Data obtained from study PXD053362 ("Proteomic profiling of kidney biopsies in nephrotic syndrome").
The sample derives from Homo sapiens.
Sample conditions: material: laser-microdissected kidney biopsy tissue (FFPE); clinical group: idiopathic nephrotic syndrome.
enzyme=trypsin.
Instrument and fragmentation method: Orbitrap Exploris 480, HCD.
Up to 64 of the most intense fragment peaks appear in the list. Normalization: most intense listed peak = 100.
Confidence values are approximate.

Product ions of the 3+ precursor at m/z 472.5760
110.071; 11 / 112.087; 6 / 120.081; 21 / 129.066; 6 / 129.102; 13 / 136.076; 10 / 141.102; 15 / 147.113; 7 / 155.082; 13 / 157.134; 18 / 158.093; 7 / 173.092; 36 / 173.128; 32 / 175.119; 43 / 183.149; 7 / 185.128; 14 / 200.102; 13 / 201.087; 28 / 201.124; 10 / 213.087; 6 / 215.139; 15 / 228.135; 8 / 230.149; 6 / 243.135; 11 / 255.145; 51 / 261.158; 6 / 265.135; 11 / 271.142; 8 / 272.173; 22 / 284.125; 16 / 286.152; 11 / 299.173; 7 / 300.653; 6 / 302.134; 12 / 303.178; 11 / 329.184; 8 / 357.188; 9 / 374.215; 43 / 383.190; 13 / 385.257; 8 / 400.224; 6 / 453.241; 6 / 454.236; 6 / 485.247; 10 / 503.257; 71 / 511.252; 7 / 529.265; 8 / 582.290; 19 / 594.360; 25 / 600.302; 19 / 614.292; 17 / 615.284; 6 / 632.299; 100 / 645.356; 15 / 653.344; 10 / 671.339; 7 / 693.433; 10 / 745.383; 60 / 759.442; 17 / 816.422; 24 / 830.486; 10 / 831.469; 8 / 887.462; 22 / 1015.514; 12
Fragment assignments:
y1: 175.119
y2: 303.178
y3: 374.215
y4: 503.257
y5: 632.299
y6: 745.383
y7: 816.422
y8: 887.462
y9: 1015.514
b2: 201.087
b3: 302.134
b5: 529.265
b6: 600.302
b7: 671.339
y1-NH3: 158.093
y2-NH3: 286.152
y3-NH3: 357.188
y4-H2O: 485.247
y5-H2O: 614.292
b3-H2O: 284.125
b4-H2O: 383.190
b5-H2O: 511.252
b6-H2O: 582.290
a2: 173.092
internal AL-CO: 157.134
internal TV-CO: 173.128
internal AL: 185.128
internal QA: 200.102
internal TV: 201.124
internal LE-CO: 215.139
internal VQ: 228.135
internal LE: 243.135
internal QAA: 271.142
internal VQA: 299.173
internal TVQ: 329.184
imm(R-NH3): 112.087
Interpretation: AETVQAALEEAQR
Confidence: firm
Mods: none | Elemental formula: C58H98N18O23 | Monoisotopic mass: 1414.7052 Da | Precursor error: +0.7 ppm | Observed mass: 1414.706 Da